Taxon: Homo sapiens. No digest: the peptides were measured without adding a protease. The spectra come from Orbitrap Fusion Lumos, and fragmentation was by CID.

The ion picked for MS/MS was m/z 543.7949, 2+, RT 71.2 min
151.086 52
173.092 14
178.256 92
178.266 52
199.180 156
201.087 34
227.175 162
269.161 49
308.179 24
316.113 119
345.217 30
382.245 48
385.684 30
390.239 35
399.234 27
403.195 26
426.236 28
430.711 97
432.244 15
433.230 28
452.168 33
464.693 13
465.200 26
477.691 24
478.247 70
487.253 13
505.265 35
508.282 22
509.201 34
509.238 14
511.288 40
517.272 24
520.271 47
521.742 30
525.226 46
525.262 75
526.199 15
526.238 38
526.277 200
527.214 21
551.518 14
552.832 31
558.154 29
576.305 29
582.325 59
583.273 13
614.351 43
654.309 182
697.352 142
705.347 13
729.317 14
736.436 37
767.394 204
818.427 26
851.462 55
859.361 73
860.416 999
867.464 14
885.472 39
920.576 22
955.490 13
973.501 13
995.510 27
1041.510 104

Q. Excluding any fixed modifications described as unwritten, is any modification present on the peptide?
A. No, nothing to report.

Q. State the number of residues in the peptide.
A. Its length is 9 residues.

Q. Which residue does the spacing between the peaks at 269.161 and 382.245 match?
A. A gap of 113.084 fits leucine or isoleucine (L/I), residue mass 113.084.

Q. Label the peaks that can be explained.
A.
m/z 173.09: int(AE-CO)
m/z 199.18: a2
m/z 201.09: int(AE)
m/z 227.18: b2
m/z 269.16: y2
m/z 316.11: int(DAE)
m/z 382.25: y3
m/z 390.24: b3
m/z 430.71: y7++
m/z 478.25: b8++
m/z 487.25: y8++
m/z 505.27: b4
m/z 511.29: y4
m/z 576.31: b5
m/z 582.33: y5
m/z 697.35: y6
m/z 705.35: b6
m/z 818.43: b7
m/z 860.42: y7
m/z 955.49: b8
m/z 973.50: y8

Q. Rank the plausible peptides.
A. LLYDAEIHL
Conf.: secure

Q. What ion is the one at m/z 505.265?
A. Identity of m/z 505.265: b4 - the first 4 residues (LLYD), charge 1+.

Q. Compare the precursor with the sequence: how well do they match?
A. Theoretical m/z = 543.7951, thus error = -0.4 ppm.